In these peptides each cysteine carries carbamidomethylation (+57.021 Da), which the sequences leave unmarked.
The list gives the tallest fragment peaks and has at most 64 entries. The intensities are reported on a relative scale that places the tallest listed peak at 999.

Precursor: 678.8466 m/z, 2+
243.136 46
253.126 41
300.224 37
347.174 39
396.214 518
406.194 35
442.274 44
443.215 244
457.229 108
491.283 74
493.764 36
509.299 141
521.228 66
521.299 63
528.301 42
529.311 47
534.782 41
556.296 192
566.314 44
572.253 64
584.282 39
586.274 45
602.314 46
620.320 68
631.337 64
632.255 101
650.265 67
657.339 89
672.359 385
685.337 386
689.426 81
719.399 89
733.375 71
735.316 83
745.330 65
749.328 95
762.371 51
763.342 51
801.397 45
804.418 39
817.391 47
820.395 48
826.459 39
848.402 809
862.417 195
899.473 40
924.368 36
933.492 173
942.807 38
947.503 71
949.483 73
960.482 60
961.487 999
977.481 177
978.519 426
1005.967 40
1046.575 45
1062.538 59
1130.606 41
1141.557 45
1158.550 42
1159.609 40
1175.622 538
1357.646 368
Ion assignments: 396.214 y2 | 509.299 y3 | 672.359 y4 | 801.397 y5 | 1158.550 y8 | 443.215 b4 | 556.296 b5 | 685.337 b6 | 848.402 b7 | 961.487 b8 | 1175.622 b9 | 491.283 y3-H2O | 620.320 y9-H2O++ | 528.301 a5 | 933.492 a8 | 243.136 IE internal | 406.194 IEY internal | 457.229 VEDI internal
Possible peptides:
1. VVEDIEYLK[hydroxyisobutyryl]Y (90%)
Elemental formula: C64H97N11O21
Theoretical neutral mass: 1355.6860 Da
Mass error: -5.5 ppm
Taxon: Mus musculus
Precursor neutral mass: 1355.679 Da
Termini: one end was not made by the enzyme
Residues the ladder does not order: E3-D4

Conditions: The sample is from Mus musculus. Sample details: material: kidney. Digested with trypsin. These spectra were measured on timsTOF Pro. Fragments with a clear isotope pattern were recalculated as singly charged ions.